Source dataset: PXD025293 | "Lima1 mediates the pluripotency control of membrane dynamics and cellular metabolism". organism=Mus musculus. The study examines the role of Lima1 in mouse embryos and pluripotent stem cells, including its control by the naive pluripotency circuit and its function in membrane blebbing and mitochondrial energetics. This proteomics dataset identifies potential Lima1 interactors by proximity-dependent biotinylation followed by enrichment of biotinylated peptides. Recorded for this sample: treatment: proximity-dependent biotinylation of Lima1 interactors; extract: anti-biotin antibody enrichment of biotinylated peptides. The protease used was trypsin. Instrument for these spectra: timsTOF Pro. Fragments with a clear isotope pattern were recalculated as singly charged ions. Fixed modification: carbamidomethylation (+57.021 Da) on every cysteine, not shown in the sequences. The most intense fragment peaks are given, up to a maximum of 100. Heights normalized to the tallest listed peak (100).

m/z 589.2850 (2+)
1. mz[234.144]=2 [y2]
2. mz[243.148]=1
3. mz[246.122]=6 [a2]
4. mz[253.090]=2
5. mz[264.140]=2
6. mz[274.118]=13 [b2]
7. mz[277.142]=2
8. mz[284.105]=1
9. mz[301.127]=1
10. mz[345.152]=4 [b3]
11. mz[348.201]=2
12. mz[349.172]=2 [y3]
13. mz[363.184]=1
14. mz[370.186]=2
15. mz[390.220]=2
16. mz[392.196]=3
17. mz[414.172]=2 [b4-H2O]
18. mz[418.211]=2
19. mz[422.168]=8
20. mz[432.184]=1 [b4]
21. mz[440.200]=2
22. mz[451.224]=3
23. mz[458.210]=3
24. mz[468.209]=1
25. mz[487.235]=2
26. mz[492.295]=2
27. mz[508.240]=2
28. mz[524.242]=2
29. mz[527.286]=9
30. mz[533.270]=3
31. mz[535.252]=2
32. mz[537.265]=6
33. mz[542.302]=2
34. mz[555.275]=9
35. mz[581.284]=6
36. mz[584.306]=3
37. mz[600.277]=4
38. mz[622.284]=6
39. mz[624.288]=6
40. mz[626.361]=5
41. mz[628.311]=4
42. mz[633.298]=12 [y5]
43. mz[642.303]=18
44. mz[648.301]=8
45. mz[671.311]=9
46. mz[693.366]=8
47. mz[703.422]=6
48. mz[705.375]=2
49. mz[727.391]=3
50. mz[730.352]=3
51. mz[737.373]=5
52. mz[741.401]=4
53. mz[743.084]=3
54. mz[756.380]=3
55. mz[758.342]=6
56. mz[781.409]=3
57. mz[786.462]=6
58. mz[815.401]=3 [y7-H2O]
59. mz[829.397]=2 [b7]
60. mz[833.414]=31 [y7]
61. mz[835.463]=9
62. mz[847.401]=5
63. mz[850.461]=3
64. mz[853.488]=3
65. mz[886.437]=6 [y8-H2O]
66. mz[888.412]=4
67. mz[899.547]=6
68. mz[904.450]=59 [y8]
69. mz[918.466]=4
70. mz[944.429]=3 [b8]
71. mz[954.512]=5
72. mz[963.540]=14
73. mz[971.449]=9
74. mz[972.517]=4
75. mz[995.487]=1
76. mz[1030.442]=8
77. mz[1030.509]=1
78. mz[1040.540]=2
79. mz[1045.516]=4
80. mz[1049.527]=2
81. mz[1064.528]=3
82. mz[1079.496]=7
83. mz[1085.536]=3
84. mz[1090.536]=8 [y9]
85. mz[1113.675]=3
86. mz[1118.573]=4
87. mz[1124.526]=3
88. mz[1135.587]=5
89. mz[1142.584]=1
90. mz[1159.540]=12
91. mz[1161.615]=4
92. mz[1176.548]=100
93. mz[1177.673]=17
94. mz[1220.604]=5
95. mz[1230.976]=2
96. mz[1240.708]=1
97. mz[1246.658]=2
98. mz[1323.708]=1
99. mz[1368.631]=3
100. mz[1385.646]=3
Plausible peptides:
#1 SWASLFHDSK 0.99
Mods: none
Elemental formula: C54H76N14O16
Monoisotopic mass: 1176.5564 Da
Explained intensity: 25%
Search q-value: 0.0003
Organism: Mus musculus